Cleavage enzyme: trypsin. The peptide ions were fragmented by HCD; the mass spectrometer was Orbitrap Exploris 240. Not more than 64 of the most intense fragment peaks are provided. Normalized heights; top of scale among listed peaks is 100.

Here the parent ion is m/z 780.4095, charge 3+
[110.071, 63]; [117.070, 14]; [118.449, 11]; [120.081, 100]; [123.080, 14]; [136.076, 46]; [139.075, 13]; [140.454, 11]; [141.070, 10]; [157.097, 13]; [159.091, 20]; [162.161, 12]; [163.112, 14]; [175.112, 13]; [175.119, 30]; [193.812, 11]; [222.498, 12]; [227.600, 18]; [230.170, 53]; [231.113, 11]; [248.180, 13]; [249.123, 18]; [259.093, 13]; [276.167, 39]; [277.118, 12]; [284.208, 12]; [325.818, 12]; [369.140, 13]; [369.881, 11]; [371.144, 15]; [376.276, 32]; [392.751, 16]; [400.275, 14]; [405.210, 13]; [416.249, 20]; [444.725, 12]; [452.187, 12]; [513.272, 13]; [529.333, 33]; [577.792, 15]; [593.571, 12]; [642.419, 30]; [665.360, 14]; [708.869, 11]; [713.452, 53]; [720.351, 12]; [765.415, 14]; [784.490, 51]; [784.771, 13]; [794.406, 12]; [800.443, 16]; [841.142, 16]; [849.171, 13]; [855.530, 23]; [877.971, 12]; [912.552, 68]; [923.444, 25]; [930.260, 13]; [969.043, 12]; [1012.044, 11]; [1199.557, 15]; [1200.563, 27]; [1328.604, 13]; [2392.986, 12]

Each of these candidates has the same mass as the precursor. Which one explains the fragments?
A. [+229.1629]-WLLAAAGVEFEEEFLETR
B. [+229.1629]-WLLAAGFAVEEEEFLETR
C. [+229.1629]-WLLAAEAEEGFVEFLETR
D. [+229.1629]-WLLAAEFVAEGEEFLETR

Chosen: A ([+229.1629]-WLLAAAGVEFEEEFLETR). How many b and y ions does each candidate match? 15 for A, 11 for B, 10 for C and 11 for D.

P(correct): 99%
Identified fragments: immonium F (120.081) | internal GV (157.097) | immonium W (159.091) | y1 (175.119) | cleaved tag (230.170) | internal EF-CO (249.123) | internal EE (259.093) | y2 (276.167) | internal EF (277.118) | y3 (405.210) | b1 (416.249) | b2 (529.333) | b3 (642.419) | y5 (665.360) | b4 (713.452) | b5 (784.490) | y6 (794.406) | b6 (855.530) | b7 (912.552) | y7 (923.444) | y9 (1199.557) | y10 (1328.604)